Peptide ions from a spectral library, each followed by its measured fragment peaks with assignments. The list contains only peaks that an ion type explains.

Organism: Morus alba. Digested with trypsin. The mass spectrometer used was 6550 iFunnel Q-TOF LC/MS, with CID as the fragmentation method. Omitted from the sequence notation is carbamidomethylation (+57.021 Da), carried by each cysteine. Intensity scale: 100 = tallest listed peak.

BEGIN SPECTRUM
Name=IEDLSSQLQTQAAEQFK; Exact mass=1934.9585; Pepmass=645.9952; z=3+
m/z (Th) | I(rel) | label
--- | --- | ---
74.0585 | 10 | imm(T)
84.0430 | 15 | imm(E-H2O)
86.0952 | 100 | imm(L/I)
101.0704 | 43 | imm(Q)
147.1105 | 9 | y1
215.1392 | 31 | a2
216.0953 | 11 | int SQ
230.1140 | 9 | int QT
243.1340 | 42 | b2
294.1846 | 12 | y2
303.1279 | 7 | int SSQ
358.1587 | 24 | b3
402.2023 | 13 | y7-H2O²⁺
422.2425 | 10 | y3
471.2476 | 18 | b4
551.2845 | 7 | y4
558.2781 | 22 | b5
622.3171 | 27 | y5
639.9870 | 8 | precursor-H2O³⁺
640.3115 | 9 | precursor-NH3³⁺
640.6502 | 20 | precursor-NH3³⁺ isotope
693.3524 | 45 | y6
733.3641 | 7 | y13²⁺
773.3635 | 19 | b7
821.4064 | 9 | y7
838.4153 | 18 | y15-H2O²⁺
922.4608 | 25 | y8
1050.5221 | 11 | y9
END SPECTRUM
Certainty: 99%

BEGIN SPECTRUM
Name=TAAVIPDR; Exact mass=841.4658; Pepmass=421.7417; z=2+
m/z (Th) | I(rel) | label
--- | --- | ---
74.0583 | 10 | a1
86.0942 | 49 | imm(L/I)
145.0962 | 46 | a2
173.0895 | 100 | b2
175.1162 | 14 | y1
226.1148 | 7 | b3-H2O
242.1490 | 9 | int AAV
244.1261 | 75 | b3
250.6435 | 13 | y4²⁺
315.1981 | 10 | a4
343.2013 | 38 | b4
387.1955 | 32 | y3
456.2842 | 19 | b5
500.2799 | 65 | y4
581.3370 | 8 | y5-H2O
599.3488 | 25 | y5
670.3880 | 76 | y6
END SPECTRUM
Certainty: 95%